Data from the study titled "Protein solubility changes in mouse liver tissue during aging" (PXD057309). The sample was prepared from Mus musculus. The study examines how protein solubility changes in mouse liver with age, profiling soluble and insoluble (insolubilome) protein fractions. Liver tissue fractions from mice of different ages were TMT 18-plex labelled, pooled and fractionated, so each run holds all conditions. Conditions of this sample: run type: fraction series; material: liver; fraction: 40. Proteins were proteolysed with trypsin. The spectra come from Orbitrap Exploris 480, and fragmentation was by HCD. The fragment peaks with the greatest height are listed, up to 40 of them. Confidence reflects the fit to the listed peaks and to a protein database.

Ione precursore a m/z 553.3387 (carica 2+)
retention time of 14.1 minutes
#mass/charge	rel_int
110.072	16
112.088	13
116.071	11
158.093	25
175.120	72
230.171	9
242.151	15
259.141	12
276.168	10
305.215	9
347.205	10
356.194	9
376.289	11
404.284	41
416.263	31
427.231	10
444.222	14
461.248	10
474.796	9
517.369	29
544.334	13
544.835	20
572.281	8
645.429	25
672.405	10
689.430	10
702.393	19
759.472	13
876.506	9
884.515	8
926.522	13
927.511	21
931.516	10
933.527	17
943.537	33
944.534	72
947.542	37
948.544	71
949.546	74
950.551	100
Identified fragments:
175.12  y1
276.17  y2
347.21  y3
461.25  y4
702.39  y6
404.28  b1
517.37  b2
645.43  b3
759.47  b4
158.09  y1-NH3
259.14  y2-NH3
444.22  y4-NH3
572.28  y5-NH3
376.29  a1
544.33  prec-H2O++
356.19  int LQN
427.23  int LQNA
112.09  imm R-NH3
305.22  cleaved tag
Candidate: [+304.2071]-VLQNATR
Match confidence: firm, 99%
Mass error: +4.7 ppm | Share of listed intensity explained: 37% | Cleavages seen: 6 of 6 | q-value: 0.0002 | Source protein: ELMO domain-containing protein 2 (Elmod2, Q8BGF6) | Location: 58-64 | Order not fixed by the main ion series: none